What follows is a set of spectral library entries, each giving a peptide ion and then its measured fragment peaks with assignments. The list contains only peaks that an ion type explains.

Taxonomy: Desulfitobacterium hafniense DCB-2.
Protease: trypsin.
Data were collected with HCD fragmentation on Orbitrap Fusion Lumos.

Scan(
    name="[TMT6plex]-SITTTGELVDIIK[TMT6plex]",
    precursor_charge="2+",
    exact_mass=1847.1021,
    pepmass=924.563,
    peaks={230.171: (100, "intact tag"), 289.208: (23, "a1"), 317.203: (71, "b1"), 376.277: (88, "y1"), 402.293: (28, "a2"), 430.288: (46, "b2"), 489.362: (46, "y2"), 503.341: (8, "a3"), 531.336: (42, "b3"), 602.446: (68, "y3"), 604.389: (10, "a4"), 614.374: (10, "b4-H2O"), 632.385: (27, "b4"), 705.437: (8, "a5"), 715.422: (8, "b5-H2O"), 717.474: (36, "y4"), 733.432: (24, "b5"), 790.454: (21, "b6"), 816.543: (22, "y5"), 891.502: (23, "a7"), 915.557: (10, "p-H2O 2+"), 919.497: (91, "b7"), 929.627: (17, "y6"), 1004.586: (8, "a8"), 1032.581: (54, "b8"), 1115.692: (22, "y8"), 1131.650: (27, "b9"), 1216.740: (17, "y9"), 1228.666: (10, "b10-H2O"), 1246.677: (99, "b10"), 1317.788: (13, "y10"), 1359.762: (19, "b11"), 1418.835: (18, "y11"), 1472.846: (10, "b12")}
)
Conf.: 99%

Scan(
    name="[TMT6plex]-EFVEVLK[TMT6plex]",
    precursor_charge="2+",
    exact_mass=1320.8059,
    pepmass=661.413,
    peaks={120.081: (7, "imm F"), 219.150: (6, "internal FV-CO"), 229.119: (5, "internal VE"), 230.171: (91, "intact tag"), 247.145: (6, "internal FV"), 331.219: (34, "a1"), 359.214: (68, "b1"), 376.188: (8, "internal FVE"), 376.277: (56, "y1"), 478.288: (20, "a2"), 489.362: (42, "y2"), 506.284: (60, "b2"), 577.357: (17, "a3"), 588.431: (29, "y3"), 605.352: (37, "b3"), 652.407: (6, "p-H2O 2+"), 699.463: (4, "y4-H2O"), 706.400: (14, "a4"), 717.474: (33, "y4"), 734.395: (100, "b4"), 805.470: (10, "a5"), 816.543: (20, "y5"), 833.464: (49, "b5"), 946.549: (24, "b6"), 963.611: (31, "y6")}
)
Conf.: 99%

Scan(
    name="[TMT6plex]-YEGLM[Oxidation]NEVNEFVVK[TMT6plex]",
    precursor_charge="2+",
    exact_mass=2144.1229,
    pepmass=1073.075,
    peaks={230.171: (100, "intact tag"), 244.094: (11, "internal NE"), 343.162: (7, "internal NEV"), 365.240: (24, "a1"), 376.277: (56, "y1"), 391.162: (9, "internal NEF"), 393.235: (27, "b1"), 475.346: (42, "y2"), 494.283: (18, "a2"), 522.278: (32, "b2"), 574.414: (17, "y3"), 579.299: (35, "b3"), 664.388: (24, "a4"), 692.383: (33, "b4"), 721.483: (15, "y4"), 775.421: (14, "b5-CH4SO"), 839.417: (5, "b5"), 850.527: (5, "y5"), 889.463: (16, "b6-CH4SO"), 964.569: (11, "y6"), 1018.506: (26, "b7-CH4SO"), 1082.505: (5, "b7"), 1083.505: (6, "b7 iso1"), 1117.574: (9, "b8-CH4SO"), 1231.617: (7, "b9-CH4SO"), 1232.619: (9, "b9-CH4SO iso1"), 1360.659: (10, "b10-CH4SO"), 1361.661: (15, "b10-CH4SO iso1")}
)
Conf.: 99%